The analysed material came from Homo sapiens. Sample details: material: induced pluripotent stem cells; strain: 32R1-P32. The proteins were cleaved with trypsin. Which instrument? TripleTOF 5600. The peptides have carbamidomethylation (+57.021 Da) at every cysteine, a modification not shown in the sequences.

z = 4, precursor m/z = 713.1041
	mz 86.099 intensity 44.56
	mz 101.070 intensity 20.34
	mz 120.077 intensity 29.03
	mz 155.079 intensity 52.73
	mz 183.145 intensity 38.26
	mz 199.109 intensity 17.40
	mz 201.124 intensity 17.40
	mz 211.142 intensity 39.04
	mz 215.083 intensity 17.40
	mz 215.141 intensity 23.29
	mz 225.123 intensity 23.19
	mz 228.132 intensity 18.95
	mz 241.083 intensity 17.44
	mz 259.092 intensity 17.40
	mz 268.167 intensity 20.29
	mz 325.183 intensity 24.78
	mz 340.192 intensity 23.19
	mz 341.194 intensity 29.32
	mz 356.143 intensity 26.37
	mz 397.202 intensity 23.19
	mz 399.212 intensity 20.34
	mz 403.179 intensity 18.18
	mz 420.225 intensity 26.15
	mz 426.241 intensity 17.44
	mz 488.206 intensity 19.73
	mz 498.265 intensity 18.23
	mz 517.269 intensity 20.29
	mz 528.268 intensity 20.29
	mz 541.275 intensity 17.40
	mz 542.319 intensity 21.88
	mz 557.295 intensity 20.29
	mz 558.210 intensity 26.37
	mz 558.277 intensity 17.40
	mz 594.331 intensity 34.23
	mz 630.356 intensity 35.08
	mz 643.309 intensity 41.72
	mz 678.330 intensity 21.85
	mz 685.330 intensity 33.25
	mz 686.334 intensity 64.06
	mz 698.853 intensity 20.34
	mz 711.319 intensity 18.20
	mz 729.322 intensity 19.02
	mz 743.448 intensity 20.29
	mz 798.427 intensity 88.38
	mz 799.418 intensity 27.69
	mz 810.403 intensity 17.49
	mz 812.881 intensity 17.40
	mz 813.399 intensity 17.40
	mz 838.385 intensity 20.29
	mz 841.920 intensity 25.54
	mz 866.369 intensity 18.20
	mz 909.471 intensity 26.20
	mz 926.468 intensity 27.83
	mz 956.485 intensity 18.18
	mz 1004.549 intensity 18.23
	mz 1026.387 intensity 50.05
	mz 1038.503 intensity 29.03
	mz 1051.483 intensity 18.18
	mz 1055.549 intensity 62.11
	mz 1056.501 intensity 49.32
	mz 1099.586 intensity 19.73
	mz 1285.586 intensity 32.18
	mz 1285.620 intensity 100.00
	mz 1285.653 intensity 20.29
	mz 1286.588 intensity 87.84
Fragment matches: {"420.225": "y3", "557.295": "y4", "686.334": "y5", "799.418": "y6", "1285.586": "y10", "643.309": "y10²⁺", "812.881": "y13²⁺", "685.330": "b6", "798.427": "b7", "926.468": "b8", "1038.503": "b9-NH3", "1286.588": "b22-H2O²⁺", "268.167": "internal LGP", "356.143": "internal EPE", "86.099": "immonium L/I", "101.070": "immonium Q"}
First choice: VPLNTCLQELGPLEPEEMIEHCLK
ID confidence: probable, 90%
Close rivals: nothing close
PTMs: only the fixed ones | Calculated mass: 2848.3809 Da | Error: +2.2 ppm | Bond coverage: 9 of 23 | Source protein: Sister chromatid cohesion protein DCC1 (DSCC1, Q9BVC3) | Taxon: Homo sapiens